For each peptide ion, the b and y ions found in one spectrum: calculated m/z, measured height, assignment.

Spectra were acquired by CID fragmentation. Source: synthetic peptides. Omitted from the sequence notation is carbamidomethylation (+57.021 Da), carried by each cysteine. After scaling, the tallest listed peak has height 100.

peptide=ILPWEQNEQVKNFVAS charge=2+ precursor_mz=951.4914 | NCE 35
{838.407, 100} y14++
{863.452, 30} b14++
{898.970, 27} b15++
{1237.621, 22} b10
{813.917, 12} b13++
{665.362, 12} y6
{1138.553, 5} b9
{767.409, 4} b6
{881.452, 3} b7
{892.489, 3} y8
{764.430, 3} y7
{1010.494, 3} b8
{1365.716, 3} b11
{1392.675, 3} y12
{1626.828, 2} b13
{639.350, 2} b5
{1263.633, 2} y11
{1135.574, 2} y10
{894.949, 2} y15++
{1021.531, 2} y9
{1479.759, 1} b12
{740.383, 1} b12++
{1675.807, 1} y14
{683.362, 1} b11++
{510.307, 1} b4
{537.267, 1} y5
{423.224, 1} y4
{1578.755, 1} y13
{511.269, 1} y9++
{632.320, 1} y11++
{324.228, 1} b3
{568.291, 1} y10++
{276.155, 1} y3
{1725.896, 1} b14

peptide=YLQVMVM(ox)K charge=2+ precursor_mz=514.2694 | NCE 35
{751.384, 100} y6
{623.326, 47} y5
{277.155, 32} b2
{405.213, 21} b3
{524.257, 19} y4
{376.196, 17} y6++
{881.426, 15} b7
{734.391, 13} b6
{504.282, 12} b4
{393.217, 11} y3
{294.148, 6} y2
{635.322, 6} b5
{864.468, 5} y7
{432.738, 2} y7++
{147.113, 1} y1
{262.632, 1} y4++
{312.166, 1} y5++

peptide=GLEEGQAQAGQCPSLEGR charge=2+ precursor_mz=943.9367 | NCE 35
{658.352, 100} y6
{1003.463, 97} y9
{1074.500, 82} y10
{818.383, 78} y7
{1202.558, 49} y11
{1229.521, 43} b12
{884.411, 38} b9
{1069.491, 34} b11
{1273.595, 34} y12
{813.374, 22} b8
{858.884, 20} y16++
{794.363, 15} y15++
{729.841, 15} y14++
{685.315, 15} b7
{1655.733, 14} b16
{1526.690, 12} b15
{361.183, 11} y3
{1458.675, 10} y14
{614.278, 8} b6
{474.267, 6} y4
{1413.606, 5} b14
{1401.654, 4} y13
{915.426, 4} y17++
{561.299, 4} y5
{701.331, 4} y13++
{429.198, 3} b4
{1712.754, 3} b17
{486.219, 2} b5
{1326.574, 2} b13
{637.301, 2} y12++
{1587.718, 1} y15
{601.783, 1} y11++
{502.235, 1} y9++
{946.441, 1} y8
{300.155, 1} b3
{1716.761, 1} y16

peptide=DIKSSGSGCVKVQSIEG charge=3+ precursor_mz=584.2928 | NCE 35
{773.898, 100} b15++
{673.840, 29} b13++
{510.263, 24} y9++
{717.356, 15} b14++
{446.695, 9} b9++
{496.229, 7} b10++
{538.774, 7} y10++
{761.880, 7} y15++
{675.331, 7} b7
{533.257, 6} y5
{838.420, 6} b16++
{892.383, 5} b9
{760.420, 5} y7
{405.198, 5} y4
{205.082, 5} y2
{610.801, 4} y12++
{632.325, 4} y6
{732.352, 4} b8
{444.245, 3} b4
{697.833, 3} y14++
{531.277, 3} b5
{654.317, 3} y13++
{609.811, 2} b12++
{430.248, 2} y8++
{818.422, 1} y16++
{357.213, 1} b3
{229.118, 1} b2
{318.166, 1} y3
{991.451, 1} b10
{859.488, 1} y8
{222.626, 1} b4++
{338.169, 1} b7++
{266.142, 1} b5++
{588.299, 1} b6
{1076.541, 1} y10
{179.110, 1} b3++
{1019.519, 1} y9
{1346.673, 1} b13
{1163.573, 1} y11

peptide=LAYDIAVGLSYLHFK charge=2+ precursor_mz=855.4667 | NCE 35
{964.525, 100} y8
{1134.631, 48} y10
{1063.594, 39} y9
{794.420, 34} y6
{746.408, 20} b7
{907.504, 18} y7
{707.388, 17} y5
{647.340, 15} b6
{463.219, 13} b4
{1416.752, 11} b13
{803.430, 10} b8
{431.240, 10} y3
{1247.715, 9} y11
{544.324, 9} y4
{916.514, 9} b9
{576.303, 7} b5
{708.880, 6} b13++
{681.874, 5} y12++
{1563.821, 5} b14
{294.181, 5} y2
{1003.546, 4} b10
{1279.693, 4} b12
{1362.742, 3} y12
{624.361, 3} y11++
{1166.609, 2} b11
{532.300, 1} y9++
{567.819, 1} y10++
{1525.805, 1} y13
{348.192, 1} b3
{782.414, 1} b14++
{454.255, 1} y7++
{482.766, 1} y8++
{1596.842, 1} y14

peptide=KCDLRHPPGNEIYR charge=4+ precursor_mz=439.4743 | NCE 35
{451.246, 100} y11+++
{451.266, 100} y3
{404.160, 20} b3
{473.238, 8} b12+++
{473.243, 8} y8++
{405.706, 6} b6++
{338.182, 4} y2
{652.812, 3} b11++
{542.932, 2} y13+++
{424.717, 1} y7++
{580.309, 1} y4
{588.291, 1} b10++
{531.269, 1} b9++
{392.529, 1} b10+++
{175.119, 1} y1
{541.773, 1} y9++
{347.680, 1} y5++
{454.232, 1} b7++
{413.551, 1} y10+++
{848.426, 1} y7
{376.190, 1} y6++
{226.137, 1} y3++
{751.373, 1} y6
{354.515, 1} b9+++
{619.823, 1} y10++
{694.352, 1} y5
{303.157, 1} b7+++
{527.593, 1} b13+++
{709.354, 1} b12++
{335.508, 1} b8+++
{289.133, 1} b2
{502.758, 1} b8++
{259.126, 1} b4++
{225.120, 1} b5+++
{517.244, 1} b4
{676.365, 1} y11++
{337.176, 1} b5++
{810.404, 1} b6
{435.544, 1} b11+++
{673.345, 1} b5
{169.595, 1} y2++
{945.479, 1} y8

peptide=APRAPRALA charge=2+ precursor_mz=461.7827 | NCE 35
{417.259, 100} b8++
{426.264, 98} y8++
{325.198, 32} b3
{598.367, 26} y6
{360.717, 17} b7++
{527.330, 15} y5
{377.738, 13} y7++
{396.235, 6} b4
{430.277, 3} y4
{203.139, 3} y2
{169.097, 2} b2
{754.468, 1} y7
{274.176, 1} y3
{649.389, 1} b6
{493.288, 1} b5
{247.148, 1} b5++
{299.687, 1} y6++
{264.169, 1} y5++
{720.426, 1} b7
{833.510, 1} b8
{198.621, 1} b4++

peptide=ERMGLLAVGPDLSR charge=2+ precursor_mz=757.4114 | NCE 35
{692.890, 100} y13++
{1139.588, 80} b11
{375.235, 65} y3
{644.336, 32} y6
{927.508, 22} b9
{927.526, 22} y9
{814.442, 21} y8
{743.405, 20} y7
{870.487, 20} b8
{1228.672, 17} y12
{700.381, 14} b6
{587.297, 11} b5
{587.315, 11} y5
{1097.631, 10} y11
{1339.704, 9} b13
{771.418, 8} b7
{570.298, 6} b11++
{286.151, 5} b2
{1252.672, 4} b12
{1040.610, 4} y10
{670.356, 3} b13++
{490.262, 2} y4
{1024.561, 2} b10
{474.213, 2} b4
{262.151, 2} y2
{417.191, 2} b3
{614.840, 1} y12++
{520.809, 1} y10++
{386.213, 1} b7++
{1384.773, 1} y13
{549.319, 1} y11++
{372.206, 1} y7++
{464.258, 1} b9++
{464.267, 1} y9++

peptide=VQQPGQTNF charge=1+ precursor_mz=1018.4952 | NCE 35
{663.310, 100} y6
{791.368, 19} y7
{739.373, 7} b7
{853.416, 6} b8
{638.326, 6} b6
{919.427, 1} y8
{509.235, 1} y4
{510.267, 1} b5
{356.193, 1} b3
{453.246, 1} b4
{566.257, 1} y5
{381.177, 1} y3

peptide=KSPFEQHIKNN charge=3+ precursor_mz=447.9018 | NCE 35
{607.302, 100} y10++
{563.786, 66} y9++
{375.199, 12} y3
{488.283, 12} y4
{589.298, 11} b5
{605.322, 11} b10++
{377.204, 10} y6++
{548.301, 8} b9++
{427.711, 8} b7++
{313.174, 8} y5++
{313.187, 8} b3
{441.725, 7} y7++
{625.342, 6} y5
{515.259, 5} y8++
{484.253, 5} b8++
{216.134, 4} b2
{359.182, 3} b6++
{753.400, 3} y6
{247.104, 3} y2
{882.443, 2} y7
{967.500, 2} b8
{295.153, 1} b5++
{717.357, 1} b6
{460.255, 1} b4
{133.061, 1} y1
{854.416, 1} b7
{1029.511, 1} y8
{157.097, 1} b3++
{188.103, 1} y3++
{1095.595, 1} b9

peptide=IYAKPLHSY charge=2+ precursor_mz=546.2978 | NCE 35
{815.441, 100} y7
{455.761, 61} b8++
{616.309, 49} y5
{823.482, 42} b7
{277.155, 42} b2
{489.756, 39} y8++
{412.245, 29} b7++
{269.113, 28} y2
{744.404, 20} y6
{348.192, 18} b3
{408.224, 12} y7++
{978.504, 11} y8
{406.172, 10} y3
{182.081, 8} y1
{519.256, 7} y4
{476.287, 6} b4
{686.424, 6} b6
{372.706, 3} y6++
{910.515, 2} b8
{573.340, 1} b5
{308.658, 1} y5++
{260.132, 1} y4++